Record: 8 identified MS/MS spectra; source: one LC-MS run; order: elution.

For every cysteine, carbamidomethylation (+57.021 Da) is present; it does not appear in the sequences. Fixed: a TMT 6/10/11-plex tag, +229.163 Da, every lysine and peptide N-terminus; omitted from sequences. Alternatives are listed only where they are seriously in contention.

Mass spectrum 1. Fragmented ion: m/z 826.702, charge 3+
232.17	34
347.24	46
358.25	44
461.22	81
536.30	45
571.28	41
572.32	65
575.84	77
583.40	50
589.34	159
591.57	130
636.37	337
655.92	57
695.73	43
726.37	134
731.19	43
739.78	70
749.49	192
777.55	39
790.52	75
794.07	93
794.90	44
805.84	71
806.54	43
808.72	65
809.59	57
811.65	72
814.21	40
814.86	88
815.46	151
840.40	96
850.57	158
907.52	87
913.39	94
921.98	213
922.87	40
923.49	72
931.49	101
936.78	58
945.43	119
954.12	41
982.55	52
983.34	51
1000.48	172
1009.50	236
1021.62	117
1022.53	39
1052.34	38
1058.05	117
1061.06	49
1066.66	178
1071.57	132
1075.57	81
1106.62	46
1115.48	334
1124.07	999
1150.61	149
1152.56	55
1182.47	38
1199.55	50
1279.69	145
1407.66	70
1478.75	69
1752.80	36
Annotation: {"232.17": "y2", "347.24": "y3", "461.22": "y4", "589.34": "y5", "726.37": "y6", "840.40": "y7", "1000.48": "y8", "1071.57": "y9", "536.30": "y9^2", "1199.55": "y10", "814.86": "y14^2", "921.98": "y16^2", "1061.06": "y18^2", "358.25": "b1", "636.37": "b3", "749.49": "b4", "850.57": "b5", "907.52": "b6", "1021.62": "b7", "1150.61": "b8", "1279.69": "b9", "1407.66": "b10", "1478.75": "b11", "1752.80": "b13", "945.43": "b14^2", "1009.50": "b15^2", "1066.66": "b16^2", "1124.07": "b17^2", "1152.56": "b18^2", "572.32": "y5-NH3", "982.55": "y8-H2O", "655.92": "y11-H2O^2", "777.55": "y13-H2O^2", "913.39": "y16-NH3^2 or y16-H2O^2", "1022.53": "b7 M+1"}
Interpretation: QYDLTGNEEQACNHQNN[+0.9840]GR - 98%

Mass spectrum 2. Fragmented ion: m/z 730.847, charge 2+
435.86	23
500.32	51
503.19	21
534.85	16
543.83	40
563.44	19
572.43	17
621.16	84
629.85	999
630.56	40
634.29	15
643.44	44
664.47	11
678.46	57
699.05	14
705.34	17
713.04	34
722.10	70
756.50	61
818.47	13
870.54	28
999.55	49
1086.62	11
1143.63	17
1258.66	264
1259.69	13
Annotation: {"643.44": "b3", "756.50": "b4", "870.54": "b5", "435.86": "b5^2", "999.55": "b6", "500.32": "b6^2", "1086.62": "b7", "543.83": "b7^2", "1143.63": "b8", "1258.66": "b9", "629.85": "b9^2", "678.46": "b10^2", "621.16": "b9-H2O^2", "722.10": "precursor-H2O^2", "1259.69": "b9 M+1"}
Interpretation: EFHLNESGDPS - 99%

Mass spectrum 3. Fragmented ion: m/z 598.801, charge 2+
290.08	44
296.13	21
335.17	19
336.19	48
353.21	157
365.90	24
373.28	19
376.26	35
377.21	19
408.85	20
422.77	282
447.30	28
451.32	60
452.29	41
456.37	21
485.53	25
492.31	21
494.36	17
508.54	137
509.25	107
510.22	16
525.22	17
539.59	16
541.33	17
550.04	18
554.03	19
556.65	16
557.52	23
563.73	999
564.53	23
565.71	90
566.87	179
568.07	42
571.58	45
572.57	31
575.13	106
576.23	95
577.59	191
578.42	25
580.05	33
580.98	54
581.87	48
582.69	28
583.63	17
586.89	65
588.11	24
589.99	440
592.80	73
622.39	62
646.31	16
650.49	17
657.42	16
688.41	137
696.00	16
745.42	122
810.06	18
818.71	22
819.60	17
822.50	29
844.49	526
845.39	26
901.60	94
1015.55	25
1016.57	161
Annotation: {"296.13": "y2", "353.21": "y3", "509.25": "y5", "622.39": "y6", "447.30": "b2", "575.13": "b3", "688.41": "b4", "745.42": "b5", "844.49": "b6", "901.60": "b7", "1015.55": "b8", "336.19": "y3-NH3", "492.31": "y5-NH3", "589.99": "precursor-H2O^2", "510.22": "y5 M+1", "845.39": "b6 M+1"}
Interpretation: CGQLGVGNY - 99%

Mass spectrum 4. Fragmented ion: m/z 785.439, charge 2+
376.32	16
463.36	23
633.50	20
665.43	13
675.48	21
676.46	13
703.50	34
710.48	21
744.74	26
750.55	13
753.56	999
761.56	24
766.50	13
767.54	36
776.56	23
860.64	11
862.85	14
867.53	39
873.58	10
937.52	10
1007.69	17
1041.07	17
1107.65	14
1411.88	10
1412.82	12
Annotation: {"376.32": "y1", "463.36": "y2", "633.50": "y4", "761.56": "y5", "710.48": "b4", "937.52": "b6", "1107.65": "b8", "776.56": "precursor-H2O^2"}
Interpretation: GM[+15.9949]EFVQGLSK - 90%

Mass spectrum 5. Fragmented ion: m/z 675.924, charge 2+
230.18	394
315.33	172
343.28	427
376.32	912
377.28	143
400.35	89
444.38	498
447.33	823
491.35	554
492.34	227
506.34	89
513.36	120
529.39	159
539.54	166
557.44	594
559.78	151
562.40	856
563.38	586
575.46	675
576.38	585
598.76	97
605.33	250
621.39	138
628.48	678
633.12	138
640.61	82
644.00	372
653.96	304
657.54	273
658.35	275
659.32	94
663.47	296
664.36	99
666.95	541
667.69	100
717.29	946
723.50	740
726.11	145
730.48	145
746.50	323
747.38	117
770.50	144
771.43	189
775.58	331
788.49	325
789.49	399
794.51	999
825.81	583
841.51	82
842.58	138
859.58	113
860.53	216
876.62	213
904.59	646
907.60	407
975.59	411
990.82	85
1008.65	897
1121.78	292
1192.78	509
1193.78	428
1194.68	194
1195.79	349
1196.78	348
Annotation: {"376.32": "y1", "447.33": "y2", "723.50": "y4", "794.51": "y5", "907.60": "y6", "1008.65": "y7", "343.28": "b1", "444.38": "b2", "557.44": "b3", "628.48": "b4", "775.58": "b5", "904.59": "b6", "975.59": "b7", "539.54": "b3-H2O", "315.33": "a1", "529.39": "a3", "876.62": "a6", "666.95": "precursor-H2O^2", "377.28": "y1 M+1"}
Interpretation: LTIAFQ[+0.9840]AK - 99%

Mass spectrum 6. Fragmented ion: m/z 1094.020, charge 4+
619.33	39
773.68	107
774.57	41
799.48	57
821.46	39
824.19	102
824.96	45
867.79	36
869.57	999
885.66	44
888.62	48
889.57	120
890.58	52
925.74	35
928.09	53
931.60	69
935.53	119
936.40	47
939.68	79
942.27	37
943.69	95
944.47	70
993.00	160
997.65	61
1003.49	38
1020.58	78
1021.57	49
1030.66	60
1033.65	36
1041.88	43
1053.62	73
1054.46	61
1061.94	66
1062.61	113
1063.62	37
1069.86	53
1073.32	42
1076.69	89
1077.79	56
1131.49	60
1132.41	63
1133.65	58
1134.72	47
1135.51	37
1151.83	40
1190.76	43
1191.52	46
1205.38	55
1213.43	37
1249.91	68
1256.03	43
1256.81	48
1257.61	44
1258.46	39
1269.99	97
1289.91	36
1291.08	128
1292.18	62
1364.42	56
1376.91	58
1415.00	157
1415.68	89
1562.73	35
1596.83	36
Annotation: {"619.33": "y3", "1020.58": "y7", "773.68": "y12^2", "824.19": "y13^2", "1205.38": "y20^2", "935.53": "b7", "1131.49": "b9", "889.57": "b16^2", "1190.76": "b22^2", "1003.49": "y7-NH3", "1291.08": "b24-H2O^2 or b24-NH3^2", "936.40": "b7 M+1", "1021.57": "y7 M+1"}
Interpretation: SSEESADPVTGSSENAVSSSELMSQTPSEVLGTNENEK via the M+1 peak - 85%

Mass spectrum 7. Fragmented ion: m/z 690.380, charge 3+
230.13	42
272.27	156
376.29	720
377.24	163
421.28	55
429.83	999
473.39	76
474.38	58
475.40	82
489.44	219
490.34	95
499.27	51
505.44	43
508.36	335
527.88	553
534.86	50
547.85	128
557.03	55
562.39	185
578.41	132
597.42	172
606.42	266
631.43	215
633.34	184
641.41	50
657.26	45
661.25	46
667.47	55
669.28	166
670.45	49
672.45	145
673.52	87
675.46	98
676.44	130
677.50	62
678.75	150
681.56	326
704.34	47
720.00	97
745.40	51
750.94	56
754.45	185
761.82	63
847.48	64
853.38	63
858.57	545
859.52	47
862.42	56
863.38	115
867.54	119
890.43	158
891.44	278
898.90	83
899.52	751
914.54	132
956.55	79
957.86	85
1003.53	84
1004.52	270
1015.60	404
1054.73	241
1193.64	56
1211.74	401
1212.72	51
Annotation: {"376.29": "y1", "505.44": "y2", "562.39": "y3", "633.34": "y4", "858.57": "y6", "429.83": "y6^2", "1054.73": "y8", "527.88": "y8^2", "578.41": "y9^2", "720.00": "y11^2", "631.43": "b3", "914.54": "b5", "1015.60": "b6", "508.36": "b6^2", "557.03": "b7^2", "1211.74": "b8", "606.42": "b8^2", "754.45": "b11^2", "847.48": "b13^2", "547.85": "b7-H2O^2", "1193.64": "b8-H2O", "597.42": "b8-H2O^2", "745.40": "b11-H2O^2", "475.40": "a2", "377.24": "y1 M+1", "859.52": "y6 M+1", "1212.72": "b8 M+1"}
Interpretation: SWQPWTPVPQAGEK - 99%

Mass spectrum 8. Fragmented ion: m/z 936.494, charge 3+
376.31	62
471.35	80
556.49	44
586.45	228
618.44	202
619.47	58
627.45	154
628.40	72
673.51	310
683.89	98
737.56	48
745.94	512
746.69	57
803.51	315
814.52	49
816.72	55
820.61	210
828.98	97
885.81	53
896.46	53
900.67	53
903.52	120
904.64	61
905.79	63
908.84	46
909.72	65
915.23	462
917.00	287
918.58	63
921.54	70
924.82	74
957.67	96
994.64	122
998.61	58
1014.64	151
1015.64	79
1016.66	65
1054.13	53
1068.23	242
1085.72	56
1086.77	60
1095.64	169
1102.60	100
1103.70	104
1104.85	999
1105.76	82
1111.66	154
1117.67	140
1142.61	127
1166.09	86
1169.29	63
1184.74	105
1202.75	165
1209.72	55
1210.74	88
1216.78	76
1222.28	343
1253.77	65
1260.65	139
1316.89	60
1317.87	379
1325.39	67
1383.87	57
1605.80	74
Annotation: {"376.31": "y1", "586.45": "y3", "673.51": "y4", "820.61": "y5", "957.67": "y6", "1117.67": "y7", "745.94": "y10^2", "1605.80": "y11", "896.46": "y13^2", "1095.64": "y17^2", "1169.29": "y18^2", "471.35": "b3", "618.44": "b4", "903.52": "b7", "1016.66": "b8", "1103.70": "b9", "1202.75": "b10", "1317.87": "b11", "994.64": "b16^2", "1068.23": "b17^2", "1111.66": "b18^2", "998.61": "b8-H2O", "1085.72": "b9-H2O", "1184.74": "b10-H2O", "917.00": "b15-H2O^2", "1102.60": "b18-H2O^2", "619.47": "b4 M+1", "904.64": "b7 M+1"}
Interpretation: GIAFPTSISVN[+0.9840]NCVCHFSPLK - 85% or GIAFPTSISVNN[+0.9840]CVCHFSPLK - 10%

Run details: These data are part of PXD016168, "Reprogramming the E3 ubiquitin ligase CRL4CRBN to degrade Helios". The sample material stems from Homo sapiens. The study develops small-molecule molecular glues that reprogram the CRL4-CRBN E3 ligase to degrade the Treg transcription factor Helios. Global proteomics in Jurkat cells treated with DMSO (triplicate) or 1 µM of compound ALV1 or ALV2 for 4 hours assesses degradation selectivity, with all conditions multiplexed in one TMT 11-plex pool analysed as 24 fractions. Experimental condition: run type: fraction series; strain: Jurkat; material: cells; health: T-cell acute lymphoblastic leukemia cell line; time: 4 hours; tmt channels: vehicle (DMSO) x3, ALV1 1 µM, ALV2 1 µM; fraction: 16. Enzymatic digestion was performed using trypsin. Data were collected with CID fragmentation on Orbitrap Fusion Lumos. MS2 resolution: low (0.5 m/z tolerance).